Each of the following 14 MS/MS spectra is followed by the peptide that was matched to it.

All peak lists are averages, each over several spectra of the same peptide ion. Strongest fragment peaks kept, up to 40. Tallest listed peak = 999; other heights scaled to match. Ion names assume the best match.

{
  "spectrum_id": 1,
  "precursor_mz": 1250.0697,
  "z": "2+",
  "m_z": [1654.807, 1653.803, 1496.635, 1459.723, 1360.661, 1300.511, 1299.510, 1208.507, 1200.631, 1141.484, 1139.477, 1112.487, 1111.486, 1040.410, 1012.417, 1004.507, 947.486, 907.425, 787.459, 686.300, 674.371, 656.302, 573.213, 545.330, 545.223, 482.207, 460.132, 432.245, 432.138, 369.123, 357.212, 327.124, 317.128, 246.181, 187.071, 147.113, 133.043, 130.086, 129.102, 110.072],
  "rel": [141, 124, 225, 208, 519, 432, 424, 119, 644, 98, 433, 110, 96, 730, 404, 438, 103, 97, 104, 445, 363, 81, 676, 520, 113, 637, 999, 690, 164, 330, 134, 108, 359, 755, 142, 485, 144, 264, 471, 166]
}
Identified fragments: immonium H 110.072 | y1-H2O 129.102 | y1-NH3 130.086 | immonium C(cam) 133.043 | y1 147.113 | int(GE) 187.071 | y2 246.181 | int(VGC[+57.0215]) 317.128 | y3-H2O 357.212 | a4 432.138 | y4 432.245 | b4 460.132 | a5 545.223 | y5 545.330 | b5 573.213 | int(PVGC[+57.0215]IE) 656.302 | y6 674.371 | b6 686.300 | y7 787.459 | y16²⁺ 907.425 | y8 947.486 | y9 1004.507 | a9 1012.417 | b9 1040.410 | a10 1111.486 | a10 isotope 1112.487 | b10 1139.477 | y11 1200.631 | b11 1299.510 | b11 isotope 1300.511 | y12 1360.661 | y13 1459.723 | y15 1653.803 | y15 isotope 1654.807
Ranked matches:
- C[+39.9949]VGC[+57.0215]LLC[+57.0215]GHVC[+57.0215]PVGC[+57.0215]IELGEVK 99%
Monoisotopic mass: 2498.1249 Da
Bond coverage: 15 of 21
Species: Escherichia coli
Residues the ladder does not order: C1-C4, G8-H9, P12-V13, G19-E20

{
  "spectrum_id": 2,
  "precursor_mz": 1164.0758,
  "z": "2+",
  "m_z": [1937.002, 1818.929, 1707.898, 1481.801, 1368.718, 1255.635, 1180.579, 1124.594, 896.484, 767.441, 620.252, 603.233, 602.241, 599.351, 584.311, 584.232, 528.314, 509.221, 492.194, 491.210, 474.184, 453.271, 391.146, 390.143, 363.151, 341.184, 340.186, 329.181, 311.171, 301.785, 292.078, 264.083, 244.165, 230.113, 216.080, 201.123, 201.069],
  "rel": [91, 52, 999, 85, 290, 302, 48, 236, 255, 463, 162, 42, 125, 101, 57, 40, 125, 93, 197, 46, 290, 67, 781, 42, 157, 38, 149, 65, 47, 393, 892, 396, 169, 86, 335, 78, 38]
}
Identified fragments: int(VT) 201.123 | int(TQ) 230.113 | y2 244.165 | a2 264.083 | b2 292.078 | int(VTQ-H2O) 311.171 | int(VTQ) 329.181 | int(PEI) 340.186 | y3-NH3 341.184 | a3 363.151 | b3 391.146 | int(PEIL) 453.271 | b4-H2O 474.184 | b4 492.194 | y5 528.314 | int(PEILM) 584.311 | y6 599.351 | b5-H2O 602.241 | b5 620.252 | y8 767.441 | y9 896.484 | y11 1124.594 | y12 1255.635 | y13 1368.718 | y14 1481.801 | y16 1707.898 | y17-NH3 1818.929 | y18 1937.002
Ranked matches:
- C[+57.0215]MVTQPEILMLDEPAAGLNPK 99%
Monoisotopic mass: 2326.1371 Da
Bond coverage: 13 of 20
Species: Escherichia coli
Residues the ladder does not order: C1-M2, P6-E7, L11-D12, P14-A15, G17-N19, P20-K21

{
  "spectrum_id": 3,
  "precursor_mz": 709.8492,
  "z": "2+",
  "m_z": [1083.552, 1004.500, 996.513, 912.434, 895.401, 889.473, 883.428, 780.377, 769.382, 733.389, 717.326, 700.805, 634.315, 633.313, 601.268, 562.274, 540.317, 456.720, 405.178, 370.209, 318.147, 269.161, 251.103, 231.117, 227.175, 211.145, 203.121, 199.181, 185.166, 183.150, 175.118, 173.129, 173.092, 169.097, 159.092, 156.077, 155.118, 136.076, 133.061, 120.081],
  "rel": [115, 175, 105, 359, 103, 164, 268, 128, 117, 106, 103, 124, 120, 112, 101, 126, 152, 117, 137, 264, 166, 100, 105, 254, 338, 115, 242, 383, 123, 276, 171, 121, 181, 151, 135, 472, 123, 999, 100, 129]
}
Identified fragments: immonium Y 136.076 | y1 156.077 | b2 173.092 | int(YS) 251.103 | y2 269.161 | b3-H2O 318.147 | y3 370.209 | b4-H2O 405.178 | y5 540.317 | y7 769.382 | y8 883.428 | y9 996.513 | y10 1083.552
Ranked matches:
- ATYSINNDGITLH 99%
Monoisotopic mass: 1417.6838 Da
Bond coverage: 9 of 12
Species: Escherichia coli
Residues the ladder does not order: A1-T2, N7-D8, G9-I10

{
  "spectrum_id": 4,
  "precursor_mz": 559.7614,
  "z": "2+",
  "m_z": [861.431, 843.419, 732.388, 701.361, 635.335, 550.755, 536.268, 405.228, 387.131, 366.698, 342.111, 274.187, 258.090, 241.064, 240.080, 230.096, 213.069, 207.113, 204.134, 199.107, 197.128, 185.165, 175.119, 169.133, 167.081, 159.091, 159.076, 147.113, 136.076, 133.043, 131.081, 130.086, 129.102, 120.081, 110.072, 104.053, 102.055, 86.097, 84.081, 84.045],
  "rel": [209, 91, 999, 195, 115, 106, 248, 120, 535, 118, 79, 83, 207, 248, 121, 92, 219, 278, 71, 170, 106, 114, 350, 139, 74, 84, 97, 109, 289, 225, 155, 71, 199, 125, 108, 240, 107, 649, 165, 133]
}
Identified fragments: immonium E-H2O 84.045 | immonium E 102.055 | immonium M 104.053 | a1 133.043 | int(PV-CO) 169.133 | y1 175.119 | int(PV) 197.128 | a2 230.096 | b2-H2O 240.080 | b2 258.090 | y2 274.187 | y6²⁺ 366.698 | b3 387.131 | y3 405.228 | y4 536.268 | precursor-H2O²⁺ 550.755 | y5 635.335 | y6 732.388 | y7-H2O 843.419 | y7 861.431
Ranked matches:
- C[+57.0215]PEPVMMVR 99%
Monoisotopic mass: 1117.5082 Da
Bond coverage: 7 of 8
Species: Escherichia coli
Residues the ladder does not order: C1-P2

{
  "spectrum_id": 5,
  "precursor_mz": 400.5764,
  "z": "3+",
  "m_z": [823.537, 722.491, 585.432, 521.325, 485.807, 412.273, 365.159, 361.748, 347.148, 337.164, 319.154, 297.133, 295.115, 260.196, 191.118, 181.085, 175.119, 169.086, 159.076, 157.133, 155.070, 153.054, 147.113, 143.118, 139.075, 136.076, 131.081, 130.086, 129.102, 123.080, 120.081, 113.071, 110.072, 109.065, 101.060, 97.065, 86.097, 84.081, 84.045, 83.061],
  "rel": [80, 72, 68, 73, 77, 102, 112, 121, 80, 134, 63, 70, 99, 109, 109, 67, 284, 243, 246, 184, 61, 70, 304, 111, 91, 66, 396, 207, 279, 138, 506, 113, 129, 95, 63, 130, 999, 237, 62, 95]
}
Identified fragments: immonium K-NH3 84.081 | immonium L/I 86.097 | immonium H 110.072 | immonium F 120.081 | y1-H2O 129.102 | y1-NH3 130.086 | a2 131.081 | y1 147.113 | b2 159.076 | y2 260.196 | y6²⁺ 361.748 | y7²⁺ 412.273 | y8²⁺ 485.807 | y9²⁺ 521.325 | y5 585.432 | y6 722.491 | y7 823.537
Ranked matches:
- ASAFTHVLLLK 99%
Monoisotopic mass: 1198.7074 Da
Bond coverage: 7 of 10
Species: Escherichia coli
Residues the ladder does not order: A1-S2, V7-L9

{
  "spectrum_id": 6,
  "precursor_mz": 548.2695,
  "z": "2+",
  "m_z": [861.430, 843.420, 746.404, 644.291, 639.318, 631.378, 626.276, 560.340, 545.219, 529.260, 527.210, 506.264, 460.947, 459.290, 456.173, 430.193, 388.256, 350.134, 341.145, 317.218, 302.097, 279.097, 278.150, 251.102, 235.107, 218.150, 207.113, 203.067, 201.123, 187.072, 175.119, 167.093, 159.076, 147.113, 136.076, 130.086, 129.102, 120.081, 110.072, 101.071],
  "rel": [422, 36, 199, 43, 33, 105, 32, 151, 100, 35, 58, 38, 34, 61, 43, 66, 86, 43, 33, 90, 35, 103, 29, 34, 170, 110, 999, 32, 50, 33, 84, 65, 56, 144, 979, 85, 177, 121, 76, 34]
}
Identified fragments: y1-H2O 129.102 | y1-NH3 130.086 | immonium Y 136.076 | y1 147.113 | int(N[+0.9840]A-CO) 159.076 | int(N[+0.9840]A) 187.072 | y2-NH3 201.123 | a2 207.113 | y2 218.150 | b2 235.107 | int(YD-CO) 251.102 | int(YD) 279.097 | int(DN[+0.9840]A) 302.097 | y3 317.218 | b3 350.134 | y4 388.256 | y5 459.290 | y6 560.340 | y7 631.378 | y8 746.404 | y9-H2O 843.420 | y9 861.430
Ranked matches:
- AYDN[+0.9840]ATAAVAK 99%
Monoisotopic mass: 1094.5244 Da
Bond coverage: 9 of 10
Residues the ladder does not order: A1-Y2

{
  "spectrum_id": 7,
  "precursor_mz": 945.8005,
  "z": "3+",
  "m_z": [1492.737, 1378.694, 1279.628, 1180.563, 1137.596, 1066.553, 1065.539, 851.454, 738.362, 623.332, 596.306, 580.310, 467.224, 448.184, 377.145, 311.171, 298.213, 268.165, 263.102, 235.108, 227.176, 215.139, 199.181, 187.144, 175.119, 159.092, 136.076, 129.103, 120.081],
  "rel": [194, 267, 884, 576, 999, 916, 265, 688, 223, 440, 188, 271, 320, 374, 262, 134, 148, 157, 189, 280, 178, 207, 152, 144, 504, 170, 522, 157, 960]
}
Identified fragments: immonium F 120.081 | immonium Y 136.076 | y1 175.119 | int(TL-CO) 187.144 | int(LL-CO) 199.181 | int(TL) 215.139 | int(LL) 227.176 | a2 235.108 | b2 263.102 | int(ALL) 298.213 | b3 377.145 | b4 448.184 | y3 467.224 | y4 580.310 | y7 851.454 | y9 1066.553 | y10 1137.596
Ranked matches:
- DFNALM[+15.9949]AGETSFLATLANTSALLYER 90%
Monoisotopic mass: 2834.3797 Da
Bond coverage: 9 of 25
Species: Escherichia coli
Residues the ladder does not order: D1-F2, L5-L16, N18-T19, S20-L22, Y24-E25

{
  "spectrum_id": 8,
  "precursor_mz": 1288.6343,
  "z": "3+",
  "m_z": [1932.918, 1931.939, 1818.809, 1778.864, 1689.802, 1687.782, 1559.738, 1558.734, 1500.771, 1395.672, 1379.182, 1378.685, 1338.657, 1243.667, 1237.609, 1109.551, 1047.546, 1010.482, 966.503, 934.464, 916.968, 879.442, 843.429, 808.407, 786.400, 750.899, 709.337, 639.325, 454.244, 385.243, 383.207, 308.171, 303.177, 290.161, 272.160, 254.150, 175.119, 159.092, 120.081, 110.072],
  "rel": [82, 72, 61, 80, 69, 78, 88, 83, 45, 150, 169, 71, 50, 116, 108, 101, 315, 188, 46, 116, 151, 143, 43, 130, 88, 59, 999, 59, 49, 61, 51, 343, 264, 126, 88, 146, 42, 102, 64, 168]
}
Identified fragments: immonium H 110.072 | immonium F 120.081 | immonium W 159.092 | y1 175.119 | int(VPG) 254.150 | int(LTG) 272.160 | b3-H2O 290.161 | y2 303.177 | b3 308.171 | int(PVW) 383.207 | int(PVWA) 454.244 | y6 709.337 | b14²⁺ 750.899 | y7 808.407 | y8 879.442 | b9 934.464 | y9 1010.482 | b10 1047.546 | y10 1109.551 | y12 1237.609 | b12 1243.667 | y13 1338.657 | y14 1395.672 | b14 1500.771 | y15 1558.734 | y15 isotope 1559.738 | y16 1687.782 | y33²⁺ 1778.864 | y17 1818.809
Ranked matches:
- AVHPLTGEEIPVWAAN[+0.9840]FVLMEYGTGAVMAVPGHDQR 99%
Monoisotopic mass: 3862.8811 Da
Bond coverage: 18 of 35
Species: Escherichia coli
Residues the ladder does not order: A1-H3, P4-E9, P11-V12, W13-A14, A15-L19, G25-A26, P31-D34

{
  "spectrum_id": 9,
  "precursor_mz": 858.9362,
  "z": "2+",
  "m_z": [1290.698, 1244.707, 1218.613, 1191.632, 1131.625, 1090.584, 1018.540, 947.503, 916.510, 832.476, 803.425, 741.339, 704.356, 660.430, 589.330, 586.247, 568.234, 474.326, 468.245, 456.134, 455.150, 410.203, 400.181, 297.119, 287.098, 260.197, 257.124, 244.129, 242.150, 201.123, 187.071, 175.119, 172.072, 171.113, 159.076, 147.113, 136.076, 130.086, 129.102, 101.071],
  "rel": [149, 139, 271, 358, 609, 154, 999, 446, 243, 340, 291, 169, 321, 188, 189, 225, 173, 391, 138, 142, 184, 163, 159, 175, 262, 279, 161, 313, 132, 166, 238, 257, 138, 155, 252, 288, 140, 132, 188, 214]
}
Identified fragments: y1-H2O 129.102 | y1-NH3 130.086 | y1 147.113 | a2 159.076 | int(GN) 172.072 | b2 187.071 | int(VT) 201.123 | y2 260.197 | int(N[+0.9840]GN) 287.098 | int(N[+0.9840]GNL) 400.181 | b5-H2O 455.150 | b5-NH3 456.134 | y4 474.326 | b6-H2O 568.234 | b6 586.247 | y6 660.430 | y8 832.476 | y9 947.503 | y10 1018.540 | y11 1131.625 | y12 1244.707
Ranked matches:
- DAN[+0.9840]GNLLADGDSVTIIK 90%
- DANGN[+0.9840]LLADGDSVTIIK 5%
Monoisotopic mass: 1715.8578 Da
Bond coverage: 10 of 16
Species: Escherichia coli
Residues the ladder does not order: D1-A2, N3-N5, G10-D11, S12-V13, T14-I15

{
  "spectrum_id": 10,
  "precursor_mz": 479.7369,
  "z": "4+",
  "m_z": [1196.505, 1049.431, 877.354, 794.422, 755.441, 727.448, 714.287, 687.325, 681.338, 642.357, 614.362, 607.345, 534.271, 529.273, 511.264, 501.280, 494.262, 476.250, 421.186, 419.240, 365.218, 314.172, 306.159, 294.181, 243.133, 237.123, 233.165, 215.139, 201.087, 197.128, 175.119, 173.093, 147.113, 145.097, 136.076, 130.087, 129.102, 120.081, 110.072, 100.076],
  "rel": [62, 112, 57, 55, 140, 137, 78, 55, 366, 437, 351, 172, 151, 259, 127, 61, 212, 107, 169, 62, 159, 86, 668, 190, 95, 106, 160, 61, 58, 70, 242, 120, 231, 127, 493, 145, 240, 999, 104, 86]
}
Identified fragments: immonium H 110.072 | immonium F 120.081 | y1-H2O 129.102 | y1-NH3 130.087 | immonium Y 136.076 | a2 145.097 | y1 147.113 | b2 173.093 | int(EA) 201.087 | int(IE-CO) 215.139 | int(IE) 243.133 | y2 294.181 | int(IEA) 314.172 | y3 365.218 | y4-H2O 476.250 | y4 494.262 | y5 607.345 | b9 1049.431 | b10 1196.505
Ranked matches:
- ATYTQTHMDFIIEAFK 99%
Monoisotopic mass: 1914.9186 Da
Bond coverage: 8 of 15
Species: Escherichia coli
Residues the ladder does not order: A1-T2, Y3-D9

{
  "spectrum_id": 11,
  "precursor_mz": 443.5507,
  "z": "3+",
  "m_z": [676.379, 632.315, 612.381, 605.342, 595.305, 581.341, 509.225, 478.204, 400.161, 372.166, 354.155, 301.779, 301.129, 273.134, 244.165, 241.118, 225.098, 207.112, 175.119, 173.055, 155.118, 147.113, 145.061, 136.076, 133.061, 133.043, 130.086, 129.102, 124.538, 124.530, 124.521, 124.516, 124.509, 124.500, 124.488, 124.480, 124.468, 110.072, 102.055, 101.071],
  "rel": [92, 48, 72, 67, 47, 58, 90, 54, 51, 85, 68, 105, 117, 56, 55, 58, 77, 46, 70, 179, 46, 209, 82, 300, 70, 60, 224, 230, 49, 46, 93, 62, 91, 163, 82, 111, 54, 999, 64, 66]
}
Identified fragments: immonium H 110.072 | a2 145.061 | b2 173.055 | y1 175.119 | y5 605.342 | y6-CH4SO 612.381 | y6 676.379
Ranked matches:
- DGAANSHAAIM[+15.9949]VR 90%
Monoisotopic mass: 1327.6303 Da
Bond coverage: 4 of 12
Species: Escherichia coli
Residues the ladder does not order: D1-G2, A3-H7, A9-V12

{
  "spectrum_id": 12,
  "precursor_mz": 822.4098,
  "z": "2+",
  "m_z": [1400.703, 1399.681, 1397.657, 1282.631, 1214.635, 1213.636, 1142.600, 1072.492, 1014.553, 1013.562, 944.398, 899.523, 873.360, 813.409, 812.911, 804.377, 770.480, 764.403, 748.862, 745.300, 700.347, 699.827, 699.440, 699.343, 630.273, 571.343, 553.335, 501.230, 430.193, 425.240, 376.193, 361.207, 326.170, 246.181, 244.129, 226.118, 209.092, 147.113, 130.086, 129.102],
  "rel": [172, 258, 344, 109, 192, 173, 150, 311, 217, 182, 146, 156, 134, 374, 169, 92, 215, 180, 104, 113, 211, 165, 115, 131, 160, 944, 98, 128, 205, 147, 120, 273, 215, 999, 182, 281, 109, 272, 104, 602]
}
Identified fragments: y1-H2O 129.102 | y1-NH3 130.086 | y1 147.113 | b2-H2O 226.118 | b2 244.129 | y2 246.181 | int(PID) 326.170 | y3 361.207 | int(PIDV) 425.240 | b4 430.193 | b5 501.230 | y5-H2O 553.335 | y5 571.343 | b6 630.273 | y6 699.440 | b13²⁺ 699.827 | b7 745.300 | y7 770.480 | precursor-H2O²⁺ 813.409 | y8 899.523 | y9 1014.553 | y11 1214.635 | y13 1400.703
Ranked matches:
- DKGEAEN[+0.9840]EAKPIDVK 99%
Monoisotopic mass: 1642.8050 Da
Bond coverage: 11 of 14
Species: Escherichia coli
Residues the ladder does not order: D1-K2, G3-E4, P11-I12

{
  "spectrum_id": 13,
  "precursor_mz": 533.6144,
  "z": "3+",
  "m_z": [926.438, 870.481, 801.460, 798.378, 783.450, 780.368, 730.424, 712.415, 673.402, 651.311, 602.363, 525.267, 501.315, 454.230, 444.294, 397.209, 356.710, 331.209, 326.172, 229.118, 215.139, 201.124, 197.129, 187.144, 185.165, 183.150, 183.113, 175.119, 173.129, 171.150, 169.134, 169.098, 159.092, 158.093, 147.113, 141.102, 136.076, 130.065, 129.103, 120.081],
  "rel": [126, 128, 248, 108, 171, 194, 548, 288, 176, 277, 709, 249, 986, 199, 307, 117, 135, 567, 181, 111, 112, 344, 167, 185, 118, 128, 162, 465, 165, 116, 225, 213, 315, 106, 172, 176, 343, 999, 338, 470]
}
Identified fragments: a2 141.102 | y1-NH3 158.093 | immonium W 159.092 | b2 169.098 | int(PV-CO) 169.134 | y1 175.119 | int(PV) 197.129 | int(VE-CO) 201.124 | int(VE) 229.118 | int(PVE) 326.172 | y3 331.209 | y8-H2O²⁺ 356.710 | b4 397.209 | y4 444.294 | int(PVEQ) 454.230 | y5 501.315 | b5 525.267 | y6 602.363 | y7 673.402 | y8-H2O 712.415 | y8 730.424 | b7-H2O 780.368 | y9-H2O 783.450 | b7 798.378 | y9 801.460 | y10-H2O 870.481 | b9 926.438
Ranked matches:
- APVEQWSAGATGLGVR 99%
Monoisotopic mass: 1597.8213 Da
Bond coverage: 11 of 15
Species: Escherichia coli
Residues the ladder does not order: A1-P2, V3-E4, W6-S7, G14-V15

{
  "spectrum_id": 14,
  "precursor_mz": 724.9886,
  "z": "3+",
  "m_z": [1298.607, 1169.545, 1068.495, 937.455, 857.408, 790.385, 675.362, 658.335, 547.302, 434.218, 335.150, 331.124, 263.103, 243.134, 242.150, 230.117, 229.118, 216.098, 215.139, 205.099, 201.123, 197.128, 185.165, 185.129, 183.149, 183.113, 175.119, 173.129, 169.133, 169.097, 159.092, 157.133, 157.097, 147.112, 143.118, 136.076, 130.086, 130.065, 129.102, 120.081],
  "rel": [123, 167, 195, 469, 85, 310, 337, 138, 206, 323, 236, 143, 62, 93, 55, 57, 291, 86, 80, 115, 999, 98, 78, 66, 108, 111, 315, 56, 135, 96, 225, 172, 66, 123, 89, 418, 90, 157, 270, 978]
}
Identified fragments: immonium F 120.081 | immonium W 159.092 | y1 175.119 | a2 201.123 | int(SGA) 216.098 | b2 229.118 | int(GAT) 230.117 | int(QL) 242.150 | int(FD) 263.103 | int(SGAD) 331.124 | y2 335.150 | y3 434.218 | y4 547.302 | y5-NH3 658.335 | y5 675.362 | y6 790.385 | y7 937.455 | y8 1068.495 | y9 1169.545
Ranked matches:
- DLSGADMWGATMFDQLVC[+57.0215]R 99%
Monoisotopic mass: 2171.9438 Da
Bond coverage: 10 of 18
Species: Escherichia coli
Residues the ladder does not order: D1-L2, S3-A10

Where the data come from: The sample derives from Escherichia coli. MS2 fragmentation method: HCD.